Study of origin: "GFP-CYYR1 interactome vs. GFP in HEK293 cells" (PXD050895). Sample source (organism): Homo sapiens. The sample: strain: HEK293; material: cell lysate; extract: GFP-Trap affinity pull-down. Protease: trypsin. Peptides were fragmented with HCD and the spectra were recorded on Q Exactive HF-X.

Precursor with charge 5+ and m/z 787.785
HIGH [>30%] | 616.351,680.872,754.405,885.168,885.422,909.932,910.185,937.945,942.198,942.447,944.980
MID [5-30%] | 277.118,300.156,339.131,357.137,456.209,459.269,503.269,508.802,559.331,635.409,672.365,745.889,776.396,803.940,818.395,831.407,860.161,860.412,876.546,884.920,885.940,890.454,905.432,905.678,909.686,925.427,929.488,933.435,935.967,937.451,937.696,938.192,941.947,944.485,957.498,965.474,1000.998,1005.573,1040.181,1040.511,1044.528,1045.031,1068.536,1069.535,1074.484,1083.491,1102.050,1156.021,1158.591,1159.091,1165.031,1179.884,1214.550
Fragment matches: y8^2 (459.269), y9^2 (508.802), y10^2 (559.331), y11^2 (616.351), y12^2 (680.872), y13^2 (754.405), y13^3 (503.269), y14^2 (803.940), y17^2 (957.498), y18^2 (1000.998), y19^2 (1044.528), y20^2 (1102.050), y21^2 (1158.591), y27^3 (1040.181), b3 (300.156), b20^2 (1083.491), b21^2 (1165.031), b22^2 (1214.550), y12-NH3^2 (672.365), y13-NH3^2 (745.889), b20-H2O^2 (1074.484), b21-H2O^2 (1156.021), y27^3+i (1040.511), y19^2+i (1045.031), y21^2+i (1159.091)
Proposed sequence: GLEVTDDSPKYNYHLDSSGSYVFENTVATVMALRR
Confidence in the match: 90%
Formula: C172H264N46O58S | Calculated monoisotopic mass: 3933.8843 Da | Matched intensity: 43% | From protein: Alanine--tRNA ligase, cytoplasmic (AARS1, P49588) | Residues: 477-511 | Organism: Homo sapiens